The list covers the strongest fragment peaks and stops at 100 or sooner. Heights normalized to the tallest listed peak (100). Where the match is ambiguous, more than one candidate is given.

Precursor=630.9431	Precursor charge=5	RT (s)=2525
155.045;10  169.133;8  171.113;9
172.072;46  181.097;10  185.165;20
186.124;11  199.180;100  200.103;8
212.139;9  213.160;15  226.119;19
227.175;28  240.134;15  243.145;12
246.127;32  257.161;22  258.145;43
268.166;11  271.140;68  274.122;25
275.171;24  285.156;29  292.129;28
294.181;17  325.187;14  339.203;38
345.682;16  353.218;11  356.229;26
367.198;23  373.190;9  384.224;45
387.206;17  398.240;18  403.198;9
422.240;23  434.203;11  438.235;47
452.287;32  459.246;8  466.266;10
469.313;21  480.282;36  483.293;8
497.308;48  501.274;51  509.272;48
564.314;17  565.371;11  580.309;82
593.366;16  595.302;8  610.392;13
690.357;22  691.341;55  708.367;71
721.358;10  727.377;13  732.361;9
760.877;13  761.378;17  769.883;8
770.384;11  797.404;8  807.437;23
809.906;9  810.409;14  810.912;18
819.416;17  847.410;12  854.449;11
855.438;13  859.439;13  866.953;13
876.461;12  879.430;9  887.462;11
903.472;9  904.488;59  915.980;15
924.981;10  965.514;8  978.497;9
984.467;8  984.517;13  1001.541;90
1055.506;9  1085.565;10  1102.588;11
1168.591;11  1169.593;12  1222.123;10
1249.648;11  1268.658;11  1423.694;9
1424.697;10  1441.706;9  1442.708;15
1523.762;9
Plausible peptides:
- LLGNVLVC(+71.04)VLAHHFGKEFTPPVQAAYQK	0.60
- anything else	0.40
Precursor neutral mass: 3149.679 Da
Annotation: 171.113: int(LG), 172.072: int(GN), 185.165: int(VL-CO), 186.124: int(GK), 199.180: a2, 200.103: int(QA), 213.160: int(VL), 227.175: b2, 246.127: int(VC(+71.04)-CO), 257.161: y2-H2O, 258.145: y2-NH3, 271.140: int(GNV), 274.122: int(VC(+71.04)), 275.171: y2, 285.156: int(LGN), 292.129: int(YQ), 294.181: int(PPV), 325.187: int(PVQ), 373.190: int(VC(+71.04)V), 384.224: int(LGNV), 387.206: int(LVC(+71.04)), 398.240: b4, 422.240: int(PPVQ), 434.203: int(QAAY), 438.235: y3, 459.246: int(LAHH), 469.313: a5, 480.282: b5-NH3, 497.308: b5, 501.274: y9 2+, 509.272: y4, 564.314: int(PPVQAA), 580.309: y5, 593.366: b6-NH3, 610.392: b6, 691.341: y6-NH3, 708.367: y6, 807.437: y7, 887.462: y8-NH3, 904.488: y8, 984.517: y9-NH3, 1001.541: y9, 1085.565: y10-NH3, 1102.588: y10, 1249.648: y11

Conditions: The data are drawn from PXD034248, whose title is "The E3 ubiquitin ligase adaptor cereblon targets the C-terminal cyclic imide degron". Species: Homo sapiens. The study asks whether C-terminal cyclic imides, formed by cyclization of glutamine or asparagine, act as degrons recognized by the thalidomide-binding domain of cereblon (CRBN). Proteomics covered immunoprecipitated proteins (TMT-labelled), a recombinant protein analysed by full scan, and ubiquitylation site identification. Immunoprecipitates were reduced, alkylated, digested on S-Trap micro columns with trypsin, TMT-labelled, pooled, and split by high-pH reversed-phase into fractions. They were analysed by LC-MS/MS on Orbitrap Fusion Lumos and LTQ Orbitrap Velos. Digestion enzyme: trypsin. Fragmentation type: HCD.